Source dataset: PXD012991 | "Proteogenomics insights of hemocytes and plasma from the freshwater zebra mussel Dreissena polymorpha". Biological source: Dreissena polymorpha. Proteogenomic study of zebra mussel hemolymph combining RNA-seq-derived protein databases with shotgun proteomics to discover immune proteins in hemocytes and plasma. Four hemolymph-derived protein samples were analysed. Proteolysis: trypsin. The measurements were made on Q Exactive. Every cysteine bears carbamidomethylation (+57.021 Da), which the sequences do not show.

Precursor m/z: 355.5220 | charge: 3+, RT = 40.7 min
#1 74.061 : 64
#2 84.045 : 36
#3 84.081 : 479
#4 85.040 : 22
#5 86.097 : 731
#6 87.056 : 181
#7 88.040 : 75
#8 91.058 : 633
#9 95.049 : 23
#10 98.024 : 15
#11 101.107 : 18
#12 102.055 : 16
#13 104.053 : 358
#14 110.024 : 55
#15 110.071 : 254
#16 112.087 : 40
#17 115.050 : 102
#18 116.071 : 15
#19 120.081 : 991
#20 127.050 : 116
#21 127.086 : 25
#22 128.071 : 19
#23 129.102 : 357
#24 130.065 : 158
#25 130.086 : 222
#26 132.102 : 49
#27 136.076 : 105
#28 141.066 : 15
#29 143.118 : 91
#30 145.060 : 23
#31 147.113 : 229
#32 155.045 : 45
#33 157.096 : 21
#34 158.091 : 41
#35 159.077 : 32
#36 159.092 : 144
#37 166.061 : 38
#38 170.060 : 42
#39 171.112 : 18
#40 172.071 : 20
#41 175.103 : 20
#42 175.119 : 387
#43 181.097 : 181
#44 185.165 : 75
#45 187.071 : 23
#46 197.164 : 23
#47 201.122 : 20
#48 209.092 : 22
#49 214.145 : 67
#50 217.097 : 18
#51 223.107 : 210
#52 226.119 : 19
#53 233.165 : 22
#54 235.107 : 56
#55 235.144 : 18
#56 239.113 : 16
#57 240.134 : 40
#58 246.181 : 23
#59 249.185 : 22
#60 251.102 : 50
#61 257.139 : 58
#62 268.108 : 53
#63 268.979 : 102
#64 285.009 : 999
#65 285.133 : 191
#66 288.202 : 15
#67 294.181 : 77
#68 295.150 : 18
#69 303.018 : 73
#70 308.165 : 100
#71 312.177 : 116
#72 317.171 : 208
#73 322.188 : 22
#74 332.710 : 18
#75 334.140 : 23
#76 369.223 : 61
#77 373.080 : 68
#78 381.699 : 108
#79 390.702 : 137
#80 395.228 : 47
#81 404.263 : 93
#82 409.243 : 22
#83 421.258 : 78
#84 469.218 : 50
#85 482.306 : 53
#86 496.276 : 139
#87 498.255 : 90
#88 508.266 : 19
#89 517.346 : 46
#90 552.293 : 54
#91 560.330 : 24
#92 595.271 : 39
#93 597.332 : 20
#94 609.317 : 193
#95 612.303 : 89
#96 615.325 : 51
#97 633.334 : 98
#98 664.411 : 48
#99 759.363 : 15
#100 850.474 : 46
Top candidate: NGLFHTTFK 99%
Mods: none
Calculated mass: 1063.5451 Da
Cleavages seen: 7 of 8
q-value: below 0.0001
Neutral mass: 1063.544 Da
Fragment matches: y1++ = 74.061 | imm. K-NH3 = 84.081 | imm. L/I = 86.097 | a1+ = 87.056 | imm. K = 101.107 | imm. H = 110.071 | imm. F = 120.081 | y1-H2O+ = 129.102 | y1-NH3+ = 130.086 | y1+ = 147.113 | b2-NH3+ = 155.045 | b2+ = 172.071 | y2+ = 294.181 | y5-H2O++ = 308.165 | y5++ = 317.171 | y6-H2O++ = 381.699 | y6++ = 390.702 | y3+ = 395.228 | y4+ = 496.276 | y5-H2O+ = 615.325 | y5+ = 633.334